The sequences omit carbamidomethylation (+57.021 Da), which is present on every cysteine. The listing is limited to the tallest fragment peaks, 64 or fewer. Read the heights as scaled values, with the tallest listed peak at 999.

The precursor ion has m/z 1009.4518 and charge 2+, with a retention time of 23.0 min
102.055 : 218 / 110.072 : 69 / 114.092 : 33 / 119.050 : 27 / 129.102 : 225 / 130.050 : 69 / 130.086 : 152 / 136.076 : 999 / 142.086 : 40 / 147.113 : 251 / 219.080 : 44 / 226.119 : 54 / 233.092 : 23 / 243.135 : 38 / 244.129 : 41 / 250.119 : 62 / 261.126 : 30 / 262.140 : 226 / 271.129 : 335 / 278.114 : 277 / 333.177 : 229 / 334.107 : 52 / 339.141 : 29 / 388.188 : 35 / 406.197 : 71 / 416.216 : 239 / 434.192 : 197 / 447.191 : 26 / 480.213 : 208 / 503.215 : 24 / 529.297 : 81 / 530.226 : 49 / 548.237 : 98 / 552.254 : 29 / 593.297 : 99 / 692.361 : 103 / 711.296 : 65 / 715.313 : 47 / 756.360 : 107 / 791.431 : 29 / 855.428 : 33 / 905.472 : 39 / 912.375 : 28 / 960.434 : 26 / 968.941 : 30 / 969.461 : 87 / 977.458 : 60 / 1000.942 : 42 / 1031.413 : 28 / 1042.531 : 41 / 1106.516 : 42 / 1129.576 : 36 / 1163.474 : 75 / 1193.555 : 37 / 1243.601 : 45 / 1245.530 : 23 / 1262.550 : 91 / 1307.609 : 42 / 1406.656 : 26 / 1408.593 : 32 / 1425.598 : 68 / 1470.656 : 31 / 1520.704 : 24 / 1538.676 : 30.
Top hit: [+27.9949]-LEYNYNSHNVYIM[+15.9949]ADK [fairly high]
Modified residues: formylation on the N-terminus and oxidation on M13
Error: +0.2 ppm
Matched intensity: 90%
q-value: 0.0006
Residues the ladder does not order: H8-N9
Fragment annotation: Imm-E 102.055, Imm-H 110.072, a1 114.092, y1-H2O 129.102, y1-NH3 130.086, Imm-Y 136.076, b1 142.086, y1 147.113, internal M[+15.9949]A 219.080, a2 243.135, y2-H2O 244.129, internal YN-CO 250.119, internal IM[+15.9949] 261.126, y2 262.140, b2 271.129, internal YN 278.114, y3 333.177, internal M[+15.9949]AD 334.107, internal NSH 339.141, a3 406.197, y4-CH4SO 416.216, b3 434.192, internal IM[+15.9949]AD 447.191, y4 480.213, y5-CH4SO 529.297, b4-H2O 530.226, b4 548.237, y5 593.297, y6-CH4SO 692.361, b5 711.296, y6 756.360, y7-CH4SO 791.431, y7 855.428, y8-CH4SO 905.472, b7 912.375, p-CH4SO 2+ 977.458, p-NH3 2+ 1000.942, b8-H2O 1031.413, y9-CH4SO 1042.531, b9 1163.474, y10 1193.555, y11-CH4SO 1243.601, b10 1262.550, y11 1307.609, b11-NH3 1408.593, b11 1425.598, y12 1470.656, y13-CH4SO 1520.704

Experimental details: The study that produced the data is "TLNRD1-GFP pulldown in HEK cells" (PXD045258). The sample comes from Homo sapiens. Conditions of this sample: strain: HEK293T; material: cell lysate; genotype: transient expression of GFP; treatment: GFP bait (control); medium: DMEM with 10% fetal bovine serum; extract: GFP-Trap pulldown. Proteins were proteolysed with trypsin. Peptides were fragmented with HCD and the spectra were recorded on Orbitrap Fusion Lumos.